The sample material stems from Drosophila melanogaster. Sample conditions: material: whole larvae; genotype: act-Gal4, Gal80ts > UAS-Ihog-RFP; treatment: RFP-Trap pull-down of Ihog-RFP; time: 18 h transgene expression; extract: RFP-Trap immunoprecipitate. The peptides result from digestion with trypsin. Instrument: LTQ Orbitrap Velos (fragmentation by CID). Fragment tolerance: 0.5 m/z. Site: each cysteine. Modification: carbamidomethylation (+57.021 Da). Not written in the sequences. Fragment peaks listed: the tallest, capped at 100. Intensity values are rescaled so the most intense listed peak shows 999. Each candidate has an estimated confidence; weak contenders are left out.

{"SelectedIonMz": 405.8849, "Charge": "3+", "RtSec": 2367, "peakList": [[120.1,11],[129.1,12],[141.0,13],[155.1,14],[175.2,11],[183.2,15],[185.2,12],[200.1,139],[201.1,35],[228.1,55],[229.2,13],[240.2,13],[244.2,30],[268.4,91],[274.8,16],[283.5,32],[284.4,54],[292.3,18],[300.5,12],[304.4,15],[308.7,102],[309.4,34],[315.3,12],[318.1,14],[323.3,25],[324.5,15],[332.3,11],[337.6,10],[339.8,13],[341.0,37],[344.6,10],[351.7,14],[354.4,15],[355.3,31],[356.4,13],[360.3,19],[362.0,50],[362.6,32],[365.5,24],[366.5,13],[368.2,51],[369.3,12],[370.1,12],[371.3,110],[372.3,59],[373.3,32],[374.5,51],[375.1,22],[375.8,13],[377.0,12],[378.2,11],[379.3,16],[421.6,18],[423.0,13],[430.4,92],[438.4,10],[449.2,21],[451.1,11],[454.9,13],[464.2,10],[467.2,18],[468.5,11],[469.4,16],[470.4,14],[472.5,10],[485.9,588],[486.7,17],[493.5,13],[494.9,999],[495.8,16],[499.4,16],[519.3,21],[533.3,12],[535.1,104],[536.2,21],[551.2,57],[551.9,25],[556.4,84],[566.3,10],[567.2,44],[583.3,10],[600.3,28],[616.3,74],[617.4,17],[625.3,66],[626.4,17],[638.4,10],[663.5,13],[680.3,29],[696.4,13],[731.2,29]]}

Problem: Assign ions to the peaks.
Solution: y8^2 (494.9), y8-H2O^2 (485.9), a2 (200.1), b9^2 (535.1), y5^2 (308.7), y7^2 (430.4), y5 (616.3), b2 (228.1), y2 (244.2), y6 (731.2), b5 (600.3), y4 (519.3), y5 M+1 (617.4)

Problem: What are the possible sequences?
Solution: NIEKDPFQPK (very high)